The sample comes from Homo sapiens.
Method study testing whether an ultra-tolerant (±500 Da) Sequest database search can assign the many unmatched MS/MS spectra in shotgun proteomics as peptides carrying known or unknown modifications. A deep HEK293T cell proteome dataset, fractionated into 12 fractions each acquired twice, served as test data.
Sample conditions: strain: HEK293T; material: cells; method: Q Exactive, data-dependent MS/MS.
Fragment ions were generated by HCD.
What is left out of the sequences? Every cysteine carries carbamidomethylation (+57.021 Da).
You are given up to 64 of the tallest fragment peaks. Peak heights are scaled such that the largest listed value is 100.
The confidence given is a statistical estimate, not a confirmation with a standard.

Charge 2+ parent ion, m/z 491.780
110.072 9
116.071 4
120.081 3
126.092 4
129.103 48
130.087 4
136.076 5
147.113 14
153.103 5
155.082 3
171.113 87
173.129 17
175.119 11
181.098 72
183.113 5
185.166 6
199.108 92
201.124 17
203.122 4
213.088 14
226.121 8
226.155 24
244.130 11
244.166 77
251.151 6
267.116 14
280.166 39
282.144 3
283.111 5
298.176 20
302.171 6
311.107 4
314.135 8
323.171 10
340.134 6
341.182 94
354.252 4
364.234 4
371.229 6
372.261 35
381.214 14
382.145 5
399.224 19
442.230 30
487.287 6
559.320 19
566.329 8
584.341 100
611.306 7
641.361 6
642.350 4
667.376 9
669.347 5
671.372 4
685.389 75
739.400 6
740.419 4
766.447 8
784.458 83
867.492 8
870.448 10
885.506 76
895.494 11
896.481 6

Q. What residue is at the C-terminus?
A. K (lysine).

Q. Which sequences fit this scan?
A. PTVTPDKPK [90%]

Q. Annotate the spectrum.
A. y(1)-H2O (129.103) | y(1)-NH3 (130.087) | y(1) (147.113) | a(2) (171.113) | TV-CO internal (173.129) | b(2)-H2O (181.098) | TV-H2O internal (183.113) | b(2) (199.108) | TV internal (201.124) | PD internal (213.088) | y(2)-H2O (226.155) | DK internal (244.130) | y(2) (244.166) | b(3)-H2O (280.166) | b(3) (298.176) | TVT internal (302.171) | TPD internal (314.135) | PDK internal (341.182) | y(3)-H2O (354.252) | a(4) (371.229) | y(3) (372.261) | b(4)-H2O (381.214) | b(4) (399.224) | TPDK internal (442.230) | y(4) (487.287) | y(5)-H2O (566.329) | y(5) (584.341) | b(6) (611.306) | y(6)-H2O (667.376) | y(6) (685.389) | b(7) (739.400) | y(7)-H2O (766.447) | y(7) (784.458) | y(8)-H2O (867.492) | y(8) (885.506)

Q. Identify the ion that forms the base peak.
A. m/z 584.341 is y(5): the last 5 residues (PDKPK), charge 1+.

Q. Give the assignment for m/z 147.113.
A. The signal at m/z 147.113 corresponds to y(1), namely the last residue (K), charge 1+.

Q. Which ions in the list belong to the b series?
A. b2, b3, b4, b6 and b7.